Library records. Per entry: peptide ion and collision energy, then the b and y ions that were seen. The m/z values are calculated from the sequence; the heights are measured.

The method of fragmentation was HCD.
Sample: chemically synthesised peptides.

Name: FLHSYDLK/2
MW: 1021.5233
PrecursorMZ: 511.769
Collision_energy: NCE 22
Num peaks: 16
147.113 11 y1
243.129 1 b4^2+
260.197 98 y2
261.160 13 b2
375.224 1 y3
381.693 100 y6^2+
398.219 19 b3
438.235 13 y7^2+
485.251 4 b4
538.287 3 y4
625.319 19 y5
648.314 1 b5
762.378 29 y6
763.341 61 b6
875.462 2 y7
876.425 6 b7

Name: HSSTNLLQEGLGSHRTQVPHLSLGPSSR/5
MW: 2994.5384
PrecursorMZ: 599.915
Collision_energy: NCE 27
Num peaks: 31
175.119 4 y1
225.098 4 b2
264.114 2 b5^2+
320.656 16 b6^2+
377.198 14 b7^2+
413.178 2 b4
441.227 2 b8^2+
446.236 5 y4
477.262 2 y9^2+
503.257 13 y5
505.749 4 b9^2+
525.788 16 y10^2+
527.221 62 b5
534.259 2 b10^2+
605.991 6 y17^3+
616.341 7 y6
640.305 100 b6
643.685 6 y18^3+
662.692 43 y19^3+
662.828 3 b13^2+
689.875 4 y13^2+
703.373 19 y7
705.707 45 y20^3+
727.370 9 b20^3+
748.393 63 y21^3+
753.389 23 b7
786.088 6 y22^3+
816.457 6 y8
881.448 4 b8
908.482 4 y17^2+
1050.569 6 y10

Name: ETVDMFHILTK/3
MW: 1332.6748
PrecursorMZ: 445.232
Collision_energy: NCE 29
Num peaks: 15
147.113 15 y1
231.098 3 b2
248.160 16 y2
306.197 10 y5^2+
361.245 12 y3
379.732 26 y6^2+
445.252 32 y7^2+
474.329 15 y4
502.765 100 y8^2+
552.299 24 y9^2+
602.823 2 y10^2+
611.388 28 y5
758.456 25 y6
889.496 6 y7
1004.523 8 y8

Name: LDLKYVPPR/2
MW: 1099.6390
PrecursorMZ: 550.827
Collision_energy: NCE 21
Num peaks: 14
229.118 2 b2
272.172 1 y2
342.202 5 b3
369.224 32 y3
380.229 13 y6^2+
436.771 100 y7^2+
468.293 19 y4
470.297 9 b4
494.285 8 y8^2+
631.356 46 y5
633.361 9 b5
732.429 19 b6
759.451 7 y6
872.535 2 y7

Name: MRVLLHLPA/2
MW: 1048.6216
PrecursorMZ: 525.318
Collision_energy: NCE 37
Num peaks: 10
187.108 100 y2
288.149 2 b2
300.192 5 y3
375.726 23 b6^2+
387.217 1 b3
432.268 3 b7^2+
500.301 6 b4
613.385 59 b5
750.444 53 b6
863.528 23 b7

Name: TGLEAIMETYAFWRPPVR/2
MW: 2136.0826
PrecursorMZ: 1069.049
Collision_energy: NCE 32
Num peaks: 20
159.076 7 b2
175.119 61 y1
272.160 19 b3
468.293 100 y4
472.240 39 b5
585.324 22 b6
646.849 38 y10^2+
776.890 12 y12^2+
833.432 19 y13^2+
845.407 10 b8
868.951 74 y14^2+
933.472 26 y15^2+
1018.525 19 y17^2+
1028.579 15 y8
1191.642 11 y9
1292.690 12 y10
1421.732 10 y11
1552.773 21 y12
1669.804 38 b14
1962.978 19 b17

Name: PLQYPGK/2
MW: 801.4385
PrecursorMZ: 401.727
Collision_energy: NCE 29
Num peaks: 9
147.113 30 y1
204.134 13 y2
211.144 33 b2
301.187 100 y3
339.203 31 b3
464.250 45 y4
502.266 19 b4
592.309 50 y5
705.393 66 y6

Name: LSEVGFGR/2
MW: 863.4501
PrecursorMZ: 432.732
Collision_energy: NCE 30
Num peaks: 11
175.119 41 y1
201.123 44 b2
232.140 13 y2
330.166 13 b3
376.190 13 y7^2+
379.209 11 y3
429.234 6 b4
436.230 98 y4
535.299 72 y5
664.341 79 y6
751.373 100 y7

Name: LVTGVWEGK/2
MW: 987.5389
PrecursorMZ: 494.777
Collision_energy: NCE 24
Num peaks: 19
147.113 1 y1
204.134 3 y2
213.160 33 b2
309.666 1 y5^2+
314.207 4 b3
333.177 2 y3
338.177 1 y6^2+
371.229 1 b4
388.701 6 y7^2+
438.235 1 y8^2+
470.297 1 b5
519.256 8 y4
618.325 3 y5
656.377 1 b6
675.346 12 y6
776.394 100 y7
785.419 1 b7
842.441 1 b8
875.462 6 y8

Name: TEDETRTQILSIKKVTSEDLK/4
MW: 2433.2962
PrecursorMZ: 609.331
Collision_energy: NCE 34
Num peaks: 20
147.113 73 y1
231.098 50 b2
260.197 72 y2
346.124 8 b3
375.224 9 y3
460.258 9 y8^2+
481.215 4 b8^2+
524.306 22 y9^2+
580.848 5 y10^2+
620.370 6 y16^3+
624.364 10 y11^2+
654.053 16 y17^3+
680.906 11 y12^2+
692.346 26 y6
697.067 16 y18^3+
735.409 100 y19^3+
778.423 34 y20^3+
791.415 35 y7
919.509 23 y8
1047.604 13 y9

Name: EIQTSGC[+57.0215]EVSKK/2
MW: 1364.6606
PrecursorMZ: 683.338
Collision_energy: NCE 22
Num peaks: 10
243.134 14 b2
362.240 13 y3
371.193 20 b3
562.274 100 y10^2+
618.816 20 y11^2+
807.403 19 y7
894.435 27 y8
995.483 46 y9
1004.435 14 b9
1123.541 18 y10

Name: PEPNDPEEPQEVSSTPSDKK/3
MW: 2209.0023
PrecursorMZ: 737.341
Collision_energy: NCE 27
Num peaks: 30
147.113 2 y1
227.103 55 b2
275.208 10 y2
324.155 1 b3
425.219 5 y8^2+
474.753 6 y9^2+
539.275 2 y10^2+
553.225 31 b5
574.320 17 y5
651.830 40 y12^2+
675.367 5 y6
716.352 4 y13^2+
762.399 11 y7
779.321 8 b7
780.873 1 y14^2+
829.399 50 y15^2+
849.431 33 y8
886.913 8 y16^2+
908.363 33 b8
943.934 5 y17^2+
948.500 14 y9
992.461 100 y18^2+
1056.982 2 y19^2+
1077.542 10 y10
1133.475 4 b10
1205.601 1 y11
1262.517 6 b11
1302.654 7 y12
1431.696 1 y13
1657.792 1 y15

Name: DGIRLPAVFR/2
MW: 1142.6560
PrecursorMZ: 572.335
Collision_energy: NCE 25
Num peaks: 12
175.119 4 y1
322.187 1 y2
421.256 1 y3
442.241 2 b4
486.311 1 y8^2+
514.822 100 y9^2+
555.325 1 b5
589.346 4 y5
702.430 2 y6
723.415 1 b7
822.483 3 b8
969.552 4 b9

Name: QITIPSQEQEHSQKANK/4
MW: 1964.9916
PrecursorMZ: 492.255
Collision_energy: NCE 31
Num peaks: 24
147.113 10 y1
242.150 10 b2
261.156 14 y2
332.193 11 y3
338.193 2 y6^2+
343.198 16 b3
406.722 12 y7^2+
456.282 26 b4
460.288 5 y4
471.244 6 y8^2+
504.246 100 y13^3+
535.273 10 y9^2+
541.941 2 y14^3+
599.794 43 y10^2+
640.366 2 b6
646.318 10 b11^2+
663.823 19 y11^2+
675.378 19 y6
689.833 12 b12^2+
707.339 63 y12^2+
755.866 52 y13^2+
812.437 12 y7
941.480 5 y8
1198.581 3 y10